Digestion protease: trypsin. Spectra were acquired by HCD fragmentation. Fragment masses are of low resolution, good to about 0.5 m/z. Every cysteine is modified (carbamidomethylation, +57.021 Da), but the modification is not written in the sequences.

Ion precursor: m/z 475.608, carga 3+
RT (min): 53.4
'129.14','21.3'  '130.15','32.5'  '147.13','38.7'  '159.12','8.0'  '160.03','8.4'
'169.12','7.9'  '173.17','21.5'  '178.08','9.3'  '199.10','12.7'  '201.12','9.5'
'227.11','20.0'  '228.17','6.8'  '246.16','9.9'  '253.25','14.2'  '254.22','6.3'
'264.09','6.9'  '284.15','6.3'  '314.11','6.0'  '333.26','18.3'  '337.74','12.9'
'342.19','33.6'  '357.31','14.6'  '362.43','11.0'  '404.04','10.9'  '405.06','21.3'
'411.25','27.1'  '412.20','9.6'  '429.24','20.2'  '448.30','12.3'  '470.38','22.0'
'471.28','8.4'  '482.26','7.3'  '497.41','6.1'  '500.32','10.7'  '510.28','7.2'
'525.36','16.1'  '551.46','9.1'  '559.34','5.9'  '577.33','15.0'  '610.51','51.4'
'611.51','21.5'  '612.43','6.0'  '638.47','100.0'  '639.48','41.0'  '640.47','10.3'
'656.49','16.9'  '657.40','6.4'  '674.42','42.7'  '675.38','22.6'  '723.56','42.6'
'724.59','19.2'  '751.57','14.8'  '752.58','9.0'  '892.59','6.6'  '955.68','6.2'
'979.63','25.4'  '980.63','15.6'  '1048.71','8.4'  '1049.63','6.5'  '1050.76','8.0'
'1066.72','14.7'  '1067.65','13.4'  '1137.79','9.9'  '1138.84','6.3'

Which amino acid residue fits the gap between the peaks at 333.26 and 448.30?
Between the peaks lies a gap of 115.04, matching aspartate (D), for which the residue mass is 115.03.

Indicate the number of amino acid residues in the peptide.
It contains 13 residues.

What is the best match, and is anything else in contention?
#1 LSLRPALPEDSVK 99%

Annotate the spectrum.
[(638.47, "b_6"), (674.42, "y_6"), (639.48, "b_6 13C"), (147.13, "y_1"), (130.15, "y_1-NH3"), (675.38, "y_6 13C"), (470.38, "b_4"), (173.17, "a_2"), (129.14, "y_1-H2O"), (333.26, "y_3"), (656.49, "y_12^2+"), (577.33, "y_5"), (751.57, "b_7"), (337.74, "y_6^2+"), (448.30, "y_4"), (246.16, "y_2"), (201.12, "b_2"), (752.58, "b_7 13C"), (471.28, "b_4 13C"), (284.15, "b_5^2+"), (955.68, "y_9"), (559.34, "y_5-H2O")]